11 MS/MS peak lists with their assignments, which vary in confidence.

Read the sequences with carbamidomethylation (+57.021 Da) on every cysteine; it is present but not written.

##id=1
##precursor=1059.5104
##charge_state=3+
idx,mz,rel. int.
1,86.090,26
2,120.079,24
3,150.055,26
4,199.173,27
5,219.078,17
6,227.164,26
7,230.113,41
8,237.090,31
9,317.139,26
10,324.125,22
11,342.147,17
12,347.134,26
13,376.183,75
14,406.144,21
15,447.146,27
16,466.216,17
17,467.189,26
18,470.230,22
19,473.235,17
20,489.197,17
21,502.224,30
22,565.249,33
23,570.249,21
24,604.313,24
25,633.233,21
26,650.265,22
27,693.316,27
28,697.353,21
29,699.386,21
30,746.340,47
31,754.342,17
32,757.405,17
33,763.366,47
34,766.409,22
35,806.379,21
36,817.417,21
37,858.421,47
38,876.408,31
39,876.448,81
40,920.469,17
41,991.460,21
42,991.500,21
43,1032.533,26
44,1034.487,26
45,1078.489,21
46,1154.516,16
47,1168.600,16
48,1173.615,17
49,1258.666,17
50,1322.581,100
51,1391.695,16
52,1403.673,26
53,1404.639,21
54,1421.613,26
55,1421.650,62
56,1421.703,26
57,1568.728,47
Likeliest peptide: SGM(+15.99)NPFLLDSEDVFIDLLTDSGTGAVTQSM (90%)
Modifications: oxidation on M3 | Chemical formula: C136H214N32O51S2 | Precursor error: +16.3 ppm | Intensity explained: 28% | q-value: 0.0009 | Order taken from the database: S1-N4, P5-F6, L7-D9, E11-D12, F14-L18, T19-T23, G24-Q28, S29-M30
Fragment matches: 120.079 (imm. F) | 219.078 (y2-H2O) | 230.113 (internal TGA) | 237.090 (y2) | 347.134 (y3-H2O) | 406.144 (b4) | 633.233 (b6-NH3) | 650.265 (b6) | 693.316 (y7) | 858.421 (b8-H2O) | 991.460 (b9) | 1078.489 (b10) | 1154.516 (y12) | 1322.581 (b12) | 1421.613 (b13)

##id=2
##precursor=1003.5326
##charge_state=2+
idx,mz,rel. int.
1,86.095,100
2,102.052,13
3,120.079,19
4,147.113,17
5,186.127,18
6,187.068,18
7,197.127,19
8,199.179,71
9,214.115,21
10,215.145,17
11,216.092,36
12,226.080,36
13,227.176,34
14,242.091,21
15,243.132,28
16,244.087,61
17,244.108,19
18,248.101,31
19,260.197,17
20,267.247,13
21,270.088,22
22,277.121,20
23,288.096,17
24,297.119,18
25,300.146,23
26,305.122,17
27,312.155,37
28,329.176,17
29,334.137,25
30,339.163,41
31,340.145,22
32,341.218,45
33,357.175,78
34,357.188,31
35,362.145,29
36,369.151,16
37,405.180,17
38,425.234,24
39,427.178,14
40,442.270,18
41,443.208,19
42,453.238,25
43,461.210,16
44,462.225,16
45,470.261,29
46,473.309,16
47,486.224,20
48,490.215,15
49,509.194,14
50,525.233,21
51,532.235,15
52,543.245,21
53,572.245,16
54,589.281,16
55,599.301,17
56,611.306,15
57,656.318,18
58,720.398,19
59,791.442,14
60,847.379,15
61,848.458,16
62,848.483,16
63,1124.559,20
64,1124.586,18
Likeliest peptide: IINELEGIFEGAGW(+3.99)NVIK (85%)
Modifications: oxidation to kynurenine on W14 | Chemical formula: C92H144N22O28 | Precursor error: -0.7 ppm | Intensity explained: 37% | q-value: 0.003 | Order taken from the database: L5-I8, F9-E10, G13-W14, N15-V16
Fragment matches: 86.095 (imm. L/I) | 120.079 (imm. F) | 147.113 (y1) | 199.179 (a2) | 227.176 (b2) | 260.197 (y2) | 341.218 (b3) | 357.175 (internal INE) | 362.145 (internal GW(+3.99)N) | 405.180 (internal FEGA) | 442.270 (a4) | 453.238 (b4-NH3) | 470.261 (b4) | 473.309 (y4) | 720.398 (y6) | 791.442 (y7) | 848.458 (y8) | 1124.586 (y10)

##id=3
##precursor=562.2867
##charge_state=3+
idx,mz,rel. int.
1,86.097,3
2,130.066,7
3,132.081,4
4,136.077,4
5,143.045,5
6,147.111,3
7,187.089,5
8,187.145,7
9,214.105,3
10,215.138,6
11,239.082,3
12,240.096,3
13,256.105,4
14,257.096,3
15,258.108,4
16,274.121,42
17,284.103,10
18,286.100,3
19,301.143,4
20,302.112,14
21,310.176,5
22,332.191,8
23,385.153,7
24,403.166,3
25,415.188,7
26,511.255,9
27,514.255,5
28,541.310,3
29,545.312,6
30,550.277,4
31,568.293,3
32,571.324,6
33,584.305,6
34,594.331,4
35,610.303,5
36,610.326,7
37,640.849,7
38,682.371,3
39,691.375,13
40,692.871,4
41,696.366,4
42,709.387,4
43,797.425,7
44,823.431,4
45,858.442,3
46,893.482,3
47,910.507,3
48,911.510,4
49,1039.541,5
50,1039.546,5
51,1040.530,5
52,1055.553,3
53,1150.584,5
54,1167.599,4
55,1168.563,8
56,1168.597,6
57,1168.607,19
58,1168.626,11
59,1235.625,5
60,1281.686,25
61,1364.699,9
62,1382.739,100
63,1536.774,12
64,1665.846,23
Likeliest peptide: DWTIEQITRETYK as its M+2 isotope (98%)
Modifications: none | Chemical formula: C75H115N19O25 | Intensity explained: 35% | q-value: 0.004 | Order taken from the database: D1-W2, E5-Q6, R9-T11
Fragment matches: 86.097 (imm. L/I) | 136.077 (imm. Y) | 147.111 (y1) | 274.121 (a2) | 284.103 (b2-H2O) | 302.112 (b2) | 310.176 (y2) | 385.153 (b3-H2O) | 403.166 (b3) | 584.305 (y9++) | 640.849 (y10++) | 682.371 (y11-H2O++) | 691.375 (y11++) | 696.366 (y5) | 797.425 (y6) | 893.482 (y7-NH3) | 910.507 (y7) | 911.510 (y7 isotope) | 1150.584 (y9-NH3) | 1167.599 (y9) | 1168.597 (y9 isotope) | 1168.607 (y9 isotope) | 1364.699 (y11-NH3)

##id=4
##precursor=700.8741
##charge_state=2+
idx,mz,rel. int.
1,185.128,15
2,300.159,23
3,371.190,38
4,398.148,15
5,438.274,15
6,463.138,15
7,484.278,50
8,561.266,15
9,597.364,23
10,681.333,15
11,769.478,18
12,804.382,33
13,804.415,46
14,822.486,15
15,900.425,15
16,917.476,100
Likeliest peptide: ADIAIIATAQN(+0.98)GNK (60%); or ADIAIIATAQNGN(+0.98)K (20%); or ADIAIIATAQ(+0.98)NGNK (10%)
The fragments leave the site open.
Fragment matches (first sequence): 185.128 (internal IA) | 300.159 (b3) | 371.190 (b4) | 484.278 (b5) | 561.266 (y5) | 597.364 (b6) | 804.382 (y8) | 822.486 (b9-H2O) | 917.476 (y9)

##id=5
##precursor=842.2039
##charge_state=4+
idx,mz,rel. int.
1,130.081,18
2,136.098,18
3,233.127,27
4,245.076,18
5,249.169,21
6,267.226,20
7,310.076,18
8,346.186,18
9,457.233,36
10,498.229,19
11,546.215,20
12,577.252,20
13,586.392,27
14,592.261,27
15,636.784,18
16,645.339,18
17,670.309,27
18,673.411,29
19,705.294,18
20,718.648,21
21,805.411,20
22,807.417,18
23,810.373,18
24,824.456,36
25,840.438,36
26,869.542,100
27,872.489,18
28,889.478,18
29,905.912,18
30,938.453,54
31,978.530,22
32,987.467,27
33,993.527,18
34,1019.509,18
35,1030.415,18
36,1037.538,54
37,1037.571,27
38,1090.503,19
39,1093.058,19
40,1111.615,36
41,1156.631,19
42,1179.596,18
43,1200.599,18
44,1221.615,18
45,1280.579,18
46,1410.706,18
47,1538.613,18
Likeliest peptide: (+28.03)-GIEEVGPNNVPYIVATITSNSAGGQPVSLANLK(+28.03) (40%)
Fragment matches: 457.233 (b4) | 586.392 (y5) | 673.411 (y6) | 869.542 (y8) | 938.453 (b9) | 978.530 (y20++) | 1019.509 (b10-H2O) | 1037.538 (b10) | 1156.631 (y23-NH3++) | 1410.706 (b13)

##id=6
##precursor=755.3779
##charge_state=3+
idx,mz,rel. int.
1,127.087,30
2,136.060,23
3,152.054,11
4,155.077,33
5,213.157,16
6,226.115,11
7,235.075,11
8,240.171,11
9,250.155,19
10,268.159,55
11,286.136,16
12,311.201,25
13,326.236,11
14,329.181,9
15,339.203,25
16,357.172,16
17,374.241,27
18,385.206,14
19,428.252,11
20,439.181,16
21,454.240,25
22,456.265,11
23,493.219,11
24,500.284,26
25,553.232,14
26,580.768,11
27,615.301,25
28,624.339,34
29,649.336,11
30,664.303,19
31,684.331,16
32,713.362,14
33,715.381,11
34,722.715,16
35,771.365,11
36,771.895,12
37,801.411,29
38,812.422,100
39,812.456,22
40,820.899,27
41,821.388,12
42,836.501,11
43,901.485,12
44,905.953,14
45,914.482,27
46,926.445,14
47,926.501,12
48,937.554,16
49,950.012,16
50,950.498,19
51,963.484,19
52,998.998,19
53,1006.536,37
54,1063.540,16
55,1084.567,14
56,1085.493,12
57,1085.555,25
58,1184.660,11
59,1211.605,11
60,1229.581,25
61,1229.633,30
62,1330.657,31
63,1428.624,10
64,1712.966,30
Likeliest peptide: GPLADGIVITPS(+79.97)HNPPEDGGIK (85%)
Modifications: phosphorylation on S12 | Chemical formula: C96H155N26O35P | Precursor error: +10.3 ppm | Intensity explained: 50% | Order taken from the database: G1-L3, G6-I7, P11-S12, P16-D18, G19-K22
Fragment matches: 127.087 (a2) | 240.171 (a3) | 250.155 (b3-H2O) | 339.203 (b4) | 374.241 (y4) | 454.240 (b5) | 553.232 (internal PPEDGG) | 615.301 (y12-H3PO4++) | 624.339 (b7) | 664.303 (y12++) | 715.381 (y7) | 722.715 (parent-H3PO4+++) | 771.365 (y14++) | 771.895 (y15-H3PO4++) | 812.422 (y8) | 820.899 (y15++) | 836.501 (b9) | 905.953 (y17++) | 914.482 (y18-H3PO4++) | 926.445 (y9) | 937.554 (b10) | 950.012 (y19-H3PO4++) | 998.998 (y19++) | 1006.536 (y20-H3PO4++) | 1063.540 (y10) | 1229.581 (y12-H3PO4) | 1330.657 (y13-H3PO4) | 1428.624 (y13)

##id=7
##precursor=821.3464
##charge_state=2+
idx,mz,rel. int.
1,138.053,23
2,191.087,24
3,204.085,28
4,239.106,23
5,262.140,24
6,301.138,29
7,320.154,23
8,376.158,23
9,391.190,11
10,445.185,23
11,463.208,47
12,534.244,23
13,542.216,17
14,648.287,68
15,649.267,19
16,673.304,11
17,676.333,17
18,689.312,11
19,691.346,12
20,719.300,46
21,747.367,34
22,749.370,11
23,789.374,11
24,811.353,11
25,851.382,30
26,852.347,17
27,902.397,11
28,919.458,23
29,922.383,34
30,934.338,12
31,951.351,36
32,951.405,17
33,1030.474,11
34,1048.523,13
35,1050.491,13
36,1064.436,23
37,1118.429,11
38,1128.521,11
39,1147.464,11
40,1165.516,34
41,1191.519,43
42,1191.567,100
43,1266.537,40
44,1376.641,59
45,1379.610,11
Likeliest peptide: M(+15.99)DLTTLNDDDTDEK (60%)
Fragment matches: 376.158 (b3) | 391.190 (y3) | 691.346 (b6) | 902.397 (b8-H2O) | 934.338 (y8-NH3) | 951.351 (y8) | 1064.436 (y9) | 1147.464 (y10-H2O) | 1266.537 (y11) | 1379.610 (y12)

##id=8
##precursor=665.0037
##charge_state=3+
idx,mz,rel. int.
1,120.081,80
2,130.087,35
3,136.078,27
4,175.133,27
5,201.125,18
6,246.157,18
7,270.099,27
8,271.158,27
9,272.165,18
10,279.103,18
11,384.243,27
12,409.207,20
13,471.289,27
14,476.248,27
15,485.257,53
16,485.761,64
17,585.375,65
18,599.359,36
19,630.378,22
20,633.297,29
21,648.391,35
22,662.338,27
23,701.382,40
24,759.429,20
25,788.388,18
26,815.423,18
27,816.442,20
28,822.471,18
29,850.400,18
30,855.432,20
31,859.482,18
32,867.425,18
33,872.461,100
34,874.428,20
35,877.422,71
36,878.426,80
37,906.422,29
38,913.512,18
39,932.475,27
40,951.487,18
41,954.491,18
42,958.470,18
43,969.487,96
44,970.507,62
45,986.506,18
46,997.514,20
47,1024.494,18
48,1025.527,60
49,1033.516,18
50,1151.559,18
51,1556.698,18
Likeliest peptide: (+28.03)-ELLSQYDFPGDDTPIVR (40%)
Fragment matches: 120.081 (imm. F) | 130.087 (a1) | 136.078 (imm. Y) | 201.125 (internal LS) | 384.243 (b3) | 471.289 (b4) | 476.248 (y9-H2O++) | 485.257 (y9++) | 485.761 (y9++ isotope) | 585.375 (y5) | 815.423 (y7) | 855.432 (y8-NH3) | 872.461 (y8) | 877.422 (b7) | 878.426 (b7 isotope) | 951.487 (y9-H2O) | 969.487 (y9) | 1024.494 (b8)

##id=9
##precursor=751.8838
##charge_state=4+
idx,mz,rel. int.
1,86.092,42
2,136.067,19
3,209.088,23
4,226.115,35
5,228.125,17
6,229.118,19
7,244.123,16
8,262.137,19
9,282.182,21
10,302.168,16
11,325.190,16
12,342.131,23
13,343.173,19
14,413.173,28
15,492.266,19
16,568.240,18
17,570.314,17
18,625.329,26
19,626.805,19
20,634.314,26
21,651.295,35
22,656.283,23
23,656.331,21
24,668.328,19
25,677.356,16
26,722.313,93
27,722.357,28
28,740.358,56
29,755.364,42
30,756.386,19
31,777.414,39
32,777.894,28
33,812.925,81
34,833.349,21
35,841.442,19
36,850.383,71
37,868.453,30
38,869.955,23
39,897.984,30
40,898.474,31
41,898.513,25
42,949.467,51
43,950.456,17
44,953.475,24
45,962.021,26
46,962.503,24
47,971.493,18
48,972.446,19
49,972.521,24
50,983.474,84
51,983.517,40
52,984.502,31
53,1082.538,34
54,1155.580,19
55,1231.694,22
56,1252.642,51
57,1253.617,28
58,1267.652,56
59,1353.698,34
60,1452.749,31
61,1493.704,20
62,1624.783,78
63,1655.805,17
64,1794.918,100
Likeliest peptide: unknown

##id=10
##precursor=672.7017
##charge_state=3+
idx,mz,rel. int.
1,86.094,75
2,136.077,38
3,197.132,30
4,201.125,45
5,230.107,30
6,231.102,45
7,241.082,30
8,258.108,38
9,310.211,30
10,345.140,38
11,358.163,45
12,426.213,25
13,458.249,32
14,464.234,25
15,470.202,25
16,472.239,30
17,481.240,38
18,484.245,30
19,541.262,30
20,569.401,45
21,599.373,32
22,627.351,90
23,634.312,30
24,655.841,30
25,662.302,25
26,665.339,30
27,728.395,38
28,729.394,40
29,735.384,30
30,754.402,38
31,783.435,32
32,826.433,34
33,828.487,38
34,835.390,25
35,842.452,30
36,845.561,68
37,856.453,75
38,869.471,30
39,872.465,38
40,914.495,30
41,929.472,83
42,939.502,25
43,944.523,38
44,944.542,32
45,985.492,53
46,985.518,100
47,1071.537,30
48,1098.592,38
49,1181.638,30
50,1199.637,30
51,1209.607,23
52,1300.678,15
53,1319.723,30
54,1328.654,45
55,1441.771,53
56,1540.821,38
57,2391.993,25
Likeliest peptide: ARQASITQELTEIVSGAAAV as its M+1 isotope (90%)
Modifications: none | Chemical formula: C85H147N25O31 | Intensity explained: 33% | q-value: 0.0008 | Order taken from the database: A1-I6, E12-I13, S15-V20
Fragment matches: 86.094 (imm. L/I) | 472.239 (internal ITQE) | 484.245 (b9-H2O++) | 627.351 (b6) | 655.841 (b12-H2O++) | 728.395 (b7) | 729.394 (b7 isotope) | 856.453 (b8) | 869.471 (b17-H2O++) | 985.518 (b9) | 1098.592 (b10) | 1181.638 (b11-H2O) | 1199.637 (b11) | 1441.771 (b13) | 1540.821 (b14)

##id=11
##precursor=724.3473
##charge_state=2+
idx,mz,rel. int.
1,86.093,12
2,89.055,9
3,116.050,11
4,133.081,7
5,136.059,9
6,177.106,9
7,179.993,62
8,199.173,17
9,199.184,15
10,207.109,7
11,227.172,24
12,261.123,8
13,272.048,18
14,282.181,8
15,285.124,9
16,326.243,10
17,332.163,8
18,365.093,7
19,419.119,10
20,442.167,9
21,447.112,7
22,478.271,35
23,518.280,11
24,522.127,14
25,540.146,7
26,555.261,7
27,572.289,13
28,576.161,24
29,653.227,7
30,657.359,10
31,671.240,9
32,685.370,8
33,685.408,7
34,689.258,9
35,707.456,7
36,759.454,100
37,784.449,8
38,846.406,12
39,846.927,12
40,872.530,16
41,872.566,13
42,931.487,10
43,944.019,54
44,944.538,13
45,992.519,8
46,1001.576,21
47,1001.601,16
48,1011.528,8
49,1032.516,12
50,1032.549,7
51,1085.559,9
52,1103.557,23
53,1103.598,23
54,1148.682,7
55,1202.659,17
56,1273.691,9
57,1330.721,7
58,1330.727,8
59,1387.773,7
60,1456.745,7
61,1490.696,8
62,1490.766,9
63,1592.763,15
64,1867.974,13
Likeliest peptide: MS(+79.97)FELPALPYAK as its M+1 isotope (30%)
Fragment matches: 478.271 (y4) | 759.454 (y7) | 872.530 (y8) | 1001.576 (y9)

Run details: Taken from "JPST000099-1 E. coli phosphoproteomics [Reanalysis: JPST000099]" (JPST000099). Source organism: Escherichia coli. Enzyme: trypsin. The experiment used TripleTOF 5600 as its mass spectrometer.